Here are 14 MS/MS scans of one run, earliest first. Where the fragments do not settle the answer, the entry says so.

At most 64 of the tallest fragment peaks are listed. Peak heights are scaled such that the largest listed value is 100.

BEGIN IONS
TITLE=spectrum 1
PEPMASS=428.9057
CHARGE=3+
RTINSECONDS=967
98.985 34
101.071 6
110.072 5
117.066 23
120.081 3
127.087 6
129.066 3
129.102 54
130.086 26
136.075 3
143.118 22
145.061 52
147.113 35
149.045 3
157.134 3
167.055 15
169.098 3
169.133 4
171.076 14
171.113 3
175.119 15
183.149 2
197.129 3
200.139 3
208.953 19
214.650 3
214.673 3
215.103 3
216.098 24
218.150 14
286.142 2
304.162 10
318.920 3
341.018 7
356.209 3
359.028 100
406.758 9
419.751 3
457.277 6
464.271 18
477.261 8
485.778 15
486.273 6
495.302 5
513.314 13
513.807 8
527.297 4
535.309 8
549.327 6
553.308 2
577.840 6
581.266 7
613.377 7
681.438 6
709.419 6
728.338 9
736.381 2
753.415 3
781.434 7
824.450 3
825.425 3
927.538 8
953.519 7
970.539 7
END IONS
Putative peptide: SGAVDAK(carb)RPAAAK
Match confidence: 60%
Precursor neutral mass: 1283.695 Da
Peak assignments: 147.113 (y1); 218.150 (y2); 457.277 (y5); 613.377 (y6); 970.539 (y9); 485.778 (y9^2); 535.309 (y10^2); 145.061 (b2); 216.098 (b3); 129.102 (y1-18); 130.086 (y1-17); 200.139 (y2-18); 419.751 (y8-17^2); 953.519 (y9-17); 477.261 (y9-17^2); 117.066 (a2); 286.142 (int. AVD)

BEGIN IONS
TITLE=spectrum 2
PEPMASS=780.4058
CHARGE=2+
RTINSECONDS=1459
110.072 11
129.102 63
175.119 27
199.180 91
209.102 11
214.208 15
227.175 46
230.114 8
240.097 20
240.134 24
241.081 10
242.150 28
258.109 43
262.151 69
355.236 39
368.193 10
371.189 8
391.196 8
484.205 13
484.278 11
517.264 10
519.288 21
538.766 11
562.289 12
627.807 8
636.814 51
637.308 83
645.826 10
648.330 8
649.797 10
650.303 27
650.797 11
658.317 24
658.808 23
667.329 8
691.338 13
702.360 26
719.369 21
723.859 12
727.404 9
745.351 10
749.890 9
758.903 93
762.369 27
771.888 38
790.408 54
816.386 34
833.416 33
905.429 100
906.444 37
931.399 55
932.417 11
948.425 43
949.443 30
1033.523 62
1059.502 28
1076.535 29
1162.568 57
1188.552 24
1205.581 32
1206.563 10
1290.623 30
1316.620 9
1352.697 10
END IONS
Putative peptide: LLQEK(carb)DAAEKESR
Match confidence: 60%
Other possibilities: LLQEKDAAEK(carb)ESR, 25%
Same sequence; the site is what is uncertain.
Precursor neutral mass: 1558.797 Da
Peak assignments (top candidate): 175.119 (y1); 262.151 (y2); 391.196 (y3); 519.288 (y4); 648.330 (y5); 719.369 (y6); 790.408 (y7); 905.429 (y8); 1076.535 (y9); 538.766 (y9^2); 1205.581 (y10); 667.329 (y11^2); 723.859 (y12^2); 227.175 (b2); 355.236 (b3); 484.278 (b4); 1059.502 (y9-17); 1188.552 (y10-17); 1316.620 (y11-17); 658.317 (y11-18^2); 658.808 (y11-17^2); 199.180 (a2); 771.888 (prec-17^2); 230.114 (int. QE-28); 240.097 (int. QE-18); 242.150 (int. LQ); 258.109 (int. QE)

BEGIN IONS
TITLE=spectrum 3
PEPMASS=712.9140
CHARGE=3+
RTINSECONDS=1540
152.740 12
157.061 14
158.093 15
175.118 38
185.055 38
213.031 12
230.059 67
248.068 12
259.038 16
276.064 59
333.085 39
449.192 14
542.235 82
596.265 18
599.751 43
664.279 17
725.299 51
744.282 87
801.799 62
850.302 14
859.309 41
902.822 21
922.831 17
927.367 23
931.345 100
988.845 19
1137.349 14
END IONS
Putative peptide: no reliable match
Precursor neutral mass: 2135.720 Da

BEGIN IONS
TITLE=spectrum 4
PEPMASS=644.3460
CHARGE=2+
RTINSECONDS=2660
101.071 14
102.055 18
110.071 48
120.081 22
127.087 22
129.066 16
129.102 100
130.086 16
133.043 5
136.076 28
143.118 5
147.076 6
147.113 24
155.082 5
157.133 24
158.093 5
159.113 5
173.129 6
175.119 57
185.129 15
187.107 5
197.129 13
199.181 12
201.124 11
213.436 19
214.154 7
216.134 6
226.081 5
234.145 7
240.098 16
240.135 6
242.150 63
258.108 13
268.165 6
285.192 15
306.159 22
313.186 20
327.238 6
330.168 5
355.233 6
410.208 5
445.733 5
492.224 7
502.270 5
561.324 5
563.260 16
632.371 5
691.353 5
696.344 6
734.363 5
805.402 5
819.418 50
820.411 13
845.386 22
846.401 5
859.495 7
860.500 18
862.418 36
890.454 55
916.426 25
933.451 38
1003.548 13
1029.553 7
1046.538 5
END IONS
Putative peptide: AGIIAGAK(carb)AGEMR
Match confidence: 90%
Calculated mass: 1286.6765 Da | Protein's organism: Dreissena polymorpha | Precursor neutral mass: 1286.677 Da
Peak assignments: 175.119 (y1); 306.159 (y2); 492.224 (y4); 563.260 (y5); 734.363 (y6); 805.402 (y7); 862.418 (y8); 933.451 (y9); 1046.538 (y10); 129.066 (b2); 242.150 (b3); 355.233 (b4); 158.093 (y1-17); 845.386 (y8-17); 916.426 (y9-17); 101.071 (a2); 214.154 (a3); 327.238 (a4); 240.098 (int. AGE-18); 258.108 (int. AGE); 313.186 (int. IAGA); 102.055 (imm E)

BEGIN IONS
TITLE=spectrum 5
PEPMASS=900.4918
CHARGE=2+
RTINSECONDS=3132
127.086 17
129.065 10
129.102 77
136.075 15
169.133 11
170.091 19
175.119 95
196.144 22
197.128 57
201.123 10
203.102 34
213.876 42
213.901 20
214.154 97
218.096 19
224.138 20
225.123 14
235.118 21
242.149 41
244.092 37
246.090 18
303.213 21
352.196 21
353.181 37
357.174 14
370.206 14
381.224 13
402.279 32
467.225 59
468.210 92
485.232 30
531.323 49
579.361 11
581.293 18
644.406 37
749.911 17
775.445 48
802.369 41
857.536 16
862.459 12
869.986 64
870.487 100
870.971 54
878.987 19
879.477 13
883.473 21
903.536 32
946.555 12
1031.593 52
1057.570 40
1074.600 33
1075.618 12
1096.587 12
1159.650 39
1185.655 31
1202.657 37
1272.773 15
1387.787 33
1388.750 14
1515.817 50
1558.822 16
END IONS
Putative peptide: QIQDLQQK(carb)MIEVKR
Match confidence: 85%
Calculated mass: 1798.9724 Da | Protein's organism: Dreissena polymorpha | Precursor neutral mass: 1798.969 Da
Peak assignments: 175.119 (y1); 303.213 (y2); 402.279 (y3); 531.323 (y4); 644.406 (y5); 775.445 (y6); 946.555 (y7); 1074.600 (y8); 1202.657 (y9); 1558.822 (y12); 242.149 (b2); 370.206 (b3); 485.232 (b4); 1057.570 (y8-17); 224.138 (b2-18); 225.123 (b2-17); 352.196 (b3-18); 353.181 (b3-17); 467.225 (b4-18); 468.210 (b4-17); 581.293 (b5-17); 214.154 (a2); 244.092 (int. QD); 357.174 (int. IQD)

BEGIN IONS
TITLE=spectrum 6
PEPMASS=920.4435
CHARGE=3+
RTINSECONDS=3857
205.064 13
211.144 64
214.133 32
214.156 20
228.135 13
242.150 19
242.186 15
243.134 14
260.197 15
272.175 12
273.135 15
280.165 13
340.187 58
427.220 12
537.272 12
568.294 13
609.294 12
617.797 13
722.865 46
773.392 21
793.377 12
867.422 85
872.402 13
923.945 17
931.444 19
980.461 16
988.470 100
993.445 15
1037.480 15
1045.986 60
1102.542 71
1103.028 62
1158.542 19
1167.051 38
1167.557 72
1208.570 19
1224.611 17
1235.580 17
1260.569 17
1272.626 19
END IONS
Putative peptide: GASPLELDNQGMTPLHYAC(cam)FAGRPR at M+1
Match confidence: 90%
Calculated mass: 2757.3115 Da | Protein's organism: Dreissena polymorpha | Precursor neutral mass: 2758.309 Da (M+1 peak)
Peak assignments: 272.175 (y2); 617.797 (y10^2); 722.865 (y12^2); 773.392 (y13^2); 867.422 (y15^2); 931.444 (y16^2); 988.470 (y17^2); 1045.986 (y18^2); 1102.542 (y19^2); 1167.051 (y20^2); 609.294 (y10-17^2); 1037.480 (y18-17^2); 1158.542 (y20-17^2); 537.272 (b6-18); 1235.580 (b23-17^2); 211.144 (int. PL); 243.134 (int. LE); 340.187 (int. PLE); 427.220 (int. SPLE); 568.294 (int. PLELD); 1167.557 (y20^2 M+1)

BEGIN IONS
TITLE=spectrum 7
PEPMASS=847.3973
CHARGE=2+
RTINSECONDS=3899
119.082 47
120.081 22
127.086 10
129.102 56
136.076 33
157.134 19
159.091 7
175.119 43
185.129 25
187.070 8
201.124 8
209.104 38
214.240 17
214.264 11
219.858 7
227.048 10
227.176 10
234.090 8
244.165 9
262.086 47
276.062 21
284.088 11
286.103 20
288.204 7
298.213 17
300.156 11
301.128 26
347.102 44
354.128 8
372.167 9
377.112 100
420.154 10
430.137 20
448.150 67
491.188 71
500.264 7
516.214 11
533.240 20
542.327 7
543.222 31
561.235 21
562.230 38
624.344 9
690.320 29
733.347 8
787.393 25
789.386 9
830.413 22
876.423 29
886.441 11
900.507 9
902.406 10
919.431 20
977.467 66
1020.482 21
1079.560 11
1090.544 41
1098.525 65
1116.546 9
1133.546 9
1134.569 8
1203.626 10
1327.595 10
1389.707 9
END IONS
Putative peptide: unidentified
Precursor neutral mass: 1692.780 Da

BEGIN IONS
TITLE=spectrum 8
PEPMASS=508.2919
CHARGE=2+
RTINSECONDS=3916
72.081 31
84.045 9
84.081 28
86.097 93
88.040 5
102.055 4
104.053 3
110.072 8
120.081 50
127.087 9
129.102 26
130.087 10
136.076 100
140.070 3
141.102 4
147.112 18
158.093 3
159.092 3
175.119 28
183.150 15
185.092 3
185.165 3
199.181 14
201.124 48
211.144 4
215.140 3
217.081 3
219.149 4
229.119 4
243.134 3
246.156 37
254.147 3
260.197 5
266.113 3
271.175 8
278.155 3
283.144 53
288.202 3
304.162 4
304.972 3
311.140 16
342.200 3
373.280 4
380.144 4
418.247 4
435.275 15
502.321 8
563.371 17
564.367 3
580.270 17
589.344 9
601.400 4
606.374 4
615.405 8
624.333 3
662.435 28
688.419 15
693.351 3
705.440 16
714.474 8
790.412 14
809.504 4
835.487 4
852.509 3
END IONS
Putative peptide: YFVK(carb)FIR
Match confidence: 90%
Calculated mass: 1014.5651 Da | Protein's organism: Dreissena polymorpha | Precursor neutral mass: 1014.569 Da
Peak assignments: 175.119 (y1); 288.202 (y2); 435.275 (y3); 606.374 (y4); 705.440 (y5); 852.509 (y6); 311.140 (b2); 158.093 (y1-17); 271.175 (y2-17); 418.247 (y3-17); 589.344 (y4-17); 688.419 (y5-17); 835.487 (y6-17); 283.144 (a2); 72.081 (imm V); 86.097 (imm L/I); 120.081 (imm F); 136.076 (imm Y)

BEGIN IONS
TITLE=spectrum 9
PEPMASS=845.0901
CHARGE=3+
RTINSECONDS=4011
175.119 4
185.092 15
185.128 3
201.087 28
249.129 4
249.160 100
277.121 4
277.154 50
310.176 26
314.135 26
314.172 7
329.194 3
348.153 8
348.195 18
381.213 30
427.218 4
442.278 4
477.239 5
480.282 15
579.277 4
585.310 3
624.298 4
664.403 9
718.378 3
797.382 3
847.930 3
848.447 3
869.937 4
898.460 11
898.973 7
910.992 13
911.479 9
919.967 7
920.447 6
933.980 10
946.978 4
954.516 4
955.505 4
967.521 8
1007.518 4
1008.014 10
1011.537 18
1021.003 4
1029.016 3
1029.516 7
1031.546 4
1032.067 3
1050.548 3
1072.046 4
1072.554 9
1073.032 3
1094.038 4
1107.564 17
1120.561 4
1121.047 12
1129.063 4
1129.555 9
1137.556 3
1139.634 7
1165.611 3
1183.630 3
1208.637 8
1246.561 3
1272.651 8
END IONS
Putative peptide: YLAEFATGSDRK(carb)TAAEDALVAYK
Match confidence: 35%
Precursor neutral mass: 2532.248 Da
Peak assignments: 310.176 (y2); 381.213 (y3); 480.282 (y4); 664.403 (y6); 1050.548 (y10); 919.967 (y17^2); 1029.016 (y19^2); 1129.063 (y21^2); 277.154 (b2); 348.195 (b3); 477.239 (b4); 624.298 (b5); 946.978 (y18-17^2); 1120.561 (y21-17^2); 249.160 (a2); 185.128 (int. LA); 201.087 (int. AE); 314.172 (int. LAE); 348.153 (int. AEF); 1029.516 (y19^2 M+1)

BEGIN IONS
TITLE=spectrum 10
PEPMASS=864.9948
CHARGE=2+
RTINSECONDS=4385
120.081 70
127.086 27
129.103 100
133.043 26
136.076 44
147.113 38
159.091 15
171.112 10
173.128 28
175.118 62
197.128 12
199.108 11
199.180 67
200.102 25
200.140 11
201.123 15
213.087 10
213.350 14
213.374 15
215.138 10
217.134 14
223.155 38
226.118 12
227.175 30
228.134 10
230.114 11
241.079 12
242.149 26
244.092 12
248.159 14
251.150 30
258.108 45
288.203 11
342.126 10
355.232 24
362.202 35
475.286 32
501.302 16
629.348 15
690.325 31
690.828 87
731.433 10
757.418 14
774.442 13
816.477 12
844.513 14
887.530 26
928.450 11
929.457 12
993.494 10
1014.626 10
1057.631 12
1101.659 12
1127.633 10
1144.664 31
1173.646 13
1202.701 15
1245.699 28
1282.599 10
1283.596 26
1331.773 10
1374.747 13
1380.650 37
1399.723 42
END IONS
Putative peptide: LLQETSGLLQK(carb)LNTK
Match confidence: 90%
Calculated mass: 1727.9781 Da | Protein's organism: Dreissena polymorpha | Precursor neutral mass: 1727.975 Da
Peak assignments: 147.113 (y1); 248.159 (y2); 362.202 (y3); 475.286 (y4); 774.442 (y6); 887.530 (y7); 1057.631 (y9); 1144.664 (y10); 1374.747 (y12); 227.175 (b2); 355.232 (b3); 129.103 (y1-18); 757.418 (y6-17); 1127.633 (y10-17); 199.180 (a2)

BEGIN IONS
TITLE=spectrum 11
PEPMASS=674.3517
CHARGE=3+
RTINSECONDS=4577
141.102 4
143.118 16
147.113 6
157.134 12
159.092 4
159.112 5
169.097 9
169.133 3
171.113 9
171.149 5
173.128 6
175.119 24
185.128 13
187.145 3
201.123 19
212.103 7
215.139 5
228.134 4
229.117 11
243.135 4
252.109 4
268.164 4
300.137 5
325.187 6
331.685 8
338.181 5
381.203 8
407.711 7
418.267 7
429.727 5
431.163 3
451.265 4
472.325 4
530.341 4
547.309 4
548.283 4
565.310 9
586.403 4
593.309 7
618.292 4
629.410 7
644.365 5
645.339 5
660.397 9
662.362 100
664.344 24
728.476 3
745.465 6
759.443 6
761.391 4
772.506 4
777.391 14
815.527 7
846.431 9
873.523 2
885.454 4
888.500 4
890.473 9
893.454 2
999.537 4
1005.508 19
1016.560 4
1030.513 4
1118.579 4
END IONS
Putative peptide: AVEK(carb)M(ox)ITALDLDPNLYR
Match confidence: 90%
Calculated mass: 2020.0299 Da | Protein's organism: Dreissena polymorpha | Precursor neutral mass: 2020.033 Da
Peak assignments: 175.119 (y1); 338.181 (y2); 451.265 (y3); 565.310 (y4); 662.362 (y5); 331.685 (y5^2); 777.391 (y6); 890.473 (y7); 1005.508 (y8); 1118.579 (y9); 171.113 (b2); 618.292 (b5); 548.283 (y4-17); 645.339 (y5-17); 407.711 (b7-18^2); 885.454 (b8-18); 143.118 (a2); 157.134 (int. AL-28); 185.128 (int. AL); 187.145 (int. IT-28); 201.123 (int. VE-28); 212.103 (int. PN); 215.139 (int. IT); 228.134 (int. NL); 229.117 (int. VE); 325.187 (int. PNL)

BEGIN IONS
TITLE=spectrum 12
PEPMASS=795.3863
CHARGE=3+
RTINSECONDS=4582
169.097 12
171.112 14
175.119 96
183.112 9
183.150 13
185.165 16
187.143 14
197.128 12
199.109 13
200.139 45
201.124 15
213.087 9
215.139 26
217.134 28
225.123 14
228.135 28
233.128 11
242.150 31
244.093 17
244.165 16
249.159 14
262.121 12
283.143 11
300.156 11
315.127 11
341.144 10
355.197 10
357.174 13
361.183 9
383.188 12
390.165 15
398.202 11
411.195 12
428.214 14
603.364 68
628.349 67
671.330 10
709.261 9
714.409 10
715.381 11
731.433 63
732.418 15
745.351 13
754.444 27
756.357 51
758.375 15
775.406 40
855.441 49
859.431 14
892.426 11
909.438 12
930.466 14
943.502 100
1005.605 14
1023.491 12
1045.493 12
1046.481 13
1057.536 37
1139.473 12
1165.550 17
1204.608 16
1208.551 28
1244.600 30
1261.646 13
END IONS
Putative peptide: NIM(ox)DQINNGYFNPDQPALFR at M+1
Match confidence: 60%
Other possibilities: NIM(ox)DQINN(deam)GYFNPDQPALFR, 20%
Deamidation and a 13C precursor both add about 1 Da.
Precursor neutral mass: 2383.137 Da (M+1 peak)
Peak assignments (top candidate): 175.119 (y1); 603.364 (y5); 731.433 (y6); 943.502 (y8); 1057.536 (y9); 1204.608 (y10); 228.135 (b2); 200.139 (a2); 341.144 (int. PDQ); 357.174 (int. DQI)

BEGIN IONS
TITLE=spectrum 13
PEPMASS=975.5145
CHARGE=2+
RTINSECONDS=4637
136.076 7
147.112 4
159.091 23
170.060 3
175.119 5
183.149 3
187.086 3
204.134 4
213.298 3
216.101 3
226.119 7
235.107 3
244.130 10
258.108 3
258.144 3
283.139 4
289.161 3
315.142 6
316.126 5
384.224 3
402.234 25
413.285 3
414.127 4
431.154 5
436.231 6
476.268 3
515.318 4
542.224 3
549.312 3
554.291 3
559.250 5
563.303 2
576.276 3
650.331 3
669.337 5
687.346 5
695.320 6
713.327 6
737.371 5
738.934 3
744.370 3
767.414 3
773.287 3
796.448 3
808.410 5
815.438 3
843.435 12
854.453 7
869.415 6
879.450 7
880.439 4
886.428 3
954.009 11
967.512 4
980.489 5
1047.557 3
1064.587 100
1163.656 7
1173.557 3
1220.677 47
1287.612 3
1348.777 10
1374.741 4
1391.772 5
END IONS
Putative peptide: WEDKK(carb)GVPISAFIFGGR
Match confidence: 90%
Calculated mass: 1949.0159 Da | Protein's organism: Dreissena polymorpha | Precursor neutral mass: 1949.014 Da
Peak assignments: 175.119 (y1); 289.161 (y3); 436.231 (y4); 549.312 (y5); 767.414 (y7); 854.453 (y8); 1064.587 (y10); 1163.656 (y11); 1220.677 (y12); 1391.772 (y13); 316.126 (b2); 431.154 (b3); 559.250 (b4); 886.428 (b7); 1047.557 (y10-17); 1374.741 (y13-17); 542.224 (b4-17); 713.327 (b5-17); 869.415 (b7-17); 879.450 (b16-18^2); 244.130 (int. DK); 159.091 (imm W)

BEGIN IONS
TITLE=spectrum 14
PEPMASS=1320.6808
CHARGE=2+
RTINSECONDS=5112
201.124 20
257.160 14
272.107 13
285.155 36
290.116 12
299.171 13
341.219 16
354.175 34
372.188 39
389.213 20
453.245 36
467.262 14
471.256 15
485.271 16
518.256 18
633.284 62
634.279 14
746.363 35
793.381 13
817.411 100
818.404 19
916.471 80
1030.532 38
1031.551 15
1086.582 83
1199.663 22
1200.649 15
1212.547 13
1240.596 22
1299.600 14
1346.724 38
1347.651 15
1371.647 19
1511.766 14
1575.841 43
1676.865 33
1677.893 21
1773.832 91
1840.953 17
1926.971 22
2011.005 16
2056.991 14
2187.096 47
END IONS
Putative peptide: ISVNAVESYTGTAFLGIVAIDENQK at M+1
Match confidence: 99%
Calculated mass: 2638.3490 Da | Protein's organism: Dreissena polymorpha | Precursor neutral mass: 2639.347 Da (M+1 peak)
Peak assignments: 389.213 (y3); 518.256 (y4); 633.284 (y5); 746.363 (y6); 817.411 (y7); 916.471 (y8); 1086.582 (y10); 1199.663 (y11); 1346.724 (y12); 1575.841 (y15); 1676.865 (y16); 1926.971 (y18); 201.124 (b2); 485.271 (b5); 257.160 (y2-18); 372.188 (y3-17); 467.262 (b5-18); 285.155 (int. VNA); 341.219 (int. GIVA)

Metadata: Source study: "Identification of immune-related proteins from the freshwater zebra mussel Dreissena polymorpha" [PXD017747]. The sample under study is from Dreissena polymorpha. enzyme=trypsin. Acquisition instrument: Q Exactive HF.